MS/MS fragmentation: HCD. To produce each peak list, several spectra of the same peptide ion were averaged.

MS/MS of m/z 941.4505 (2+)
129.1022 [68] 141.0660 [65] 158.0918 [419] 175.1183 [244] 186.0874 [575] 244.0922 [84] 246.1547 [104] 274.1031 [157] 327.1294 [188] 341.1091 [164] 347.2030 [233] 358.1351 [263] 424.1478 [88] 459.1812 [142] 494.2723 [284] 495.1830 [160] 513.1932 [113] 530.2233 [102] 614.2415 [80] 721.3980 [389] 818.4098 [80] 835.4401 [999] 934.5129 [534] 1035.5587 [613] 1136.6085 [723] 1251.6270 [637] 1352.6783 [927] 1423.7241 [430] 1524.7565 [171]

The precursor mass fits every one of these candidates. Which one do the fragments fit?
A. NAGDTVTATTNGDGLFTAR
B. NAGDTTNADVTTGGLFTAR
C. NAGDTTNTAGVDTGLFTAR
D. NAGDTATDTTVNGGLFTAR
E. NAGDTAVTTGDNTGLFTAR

NAGDTATDTTVNGGLFTAR, choice D. Totals of matched b and y ions: 9 for A, 10 for B, 9 for C, 17 for D and 11 for E.

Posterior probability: 0.99
Interpreted peaks:
ion	m/z
a2	158.0918
y1	175.1183
b2	186.0874
internal AGD	244.0922
y2	246.1547
internal GDT	274.1031
b4-NH3	341.1091
y3	347.2030
b4	358.1351
b5	459.1812
y4	494.2723
b6-NH3	513.1932
b6	530.2233
b7-NH3	614.2415
y7	721.3980
y8-NH3	818.4098
y8	835.4401
y9	934.5129
y10	1035.5587
y11	1136.6085
y12	1251.6270
y13	1352.6783
y14	1423.7241
y15	1524.7565